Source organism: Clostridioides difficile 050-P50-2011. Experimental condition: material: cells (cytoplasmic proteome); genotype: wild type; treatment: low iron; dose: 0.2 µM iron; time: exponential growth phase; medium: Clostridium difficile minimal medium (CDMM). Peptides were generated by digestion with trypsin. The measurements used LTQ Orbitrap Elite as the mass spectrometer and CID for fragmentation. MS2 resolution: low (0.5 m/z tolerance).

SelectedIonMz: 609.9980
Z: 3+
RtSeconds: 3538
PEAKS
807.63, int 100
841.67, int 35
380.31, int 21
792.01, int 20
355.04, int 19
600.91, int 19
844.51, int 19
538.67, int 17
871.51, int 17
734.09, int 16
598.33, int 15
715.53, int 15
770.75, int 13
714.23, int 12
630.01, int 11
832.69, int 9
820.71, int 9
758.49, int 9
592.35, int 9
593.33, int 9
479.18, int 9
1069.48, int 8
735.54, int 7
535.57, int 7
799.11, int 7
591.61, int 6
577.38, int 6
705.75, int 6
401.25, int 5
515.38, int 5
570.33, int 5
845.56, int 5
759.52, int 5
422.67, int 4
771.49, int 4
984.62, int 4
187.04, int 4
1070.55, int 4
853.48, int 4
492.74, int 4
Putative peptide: TSVIGNADIIENNQLVK (0.99)
Formula: C78H134N22O28 | Calculated monoisotopic mass: 1826.9738 Da | Precursor mass error: -0.9 ppm | Bonds covered: 10 of 16 | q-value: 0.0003 | Neutral mass: 1826.972 Da
Ion assignments: 715.53 [y6] | 844.51 [y7] | 479.18 [y8 2+] | 714.23 [y13 2+] | 770.75 [y14 2+] | 820.71 [y15 2+] | 401.25 [b4] | 758.49 [b8] | 871.51 [b9] | 984.62 [b10] | 492.74 [b10 2+] | 735.54 [b14 2+] | 792.01 [b15 2+] | 841.67 [b16 2+] | 853.48 [b9-H2O] | 832.69 [b16-H2O 2+] | 759.52 [b8 isotope] | 845.56 [y7 isotope]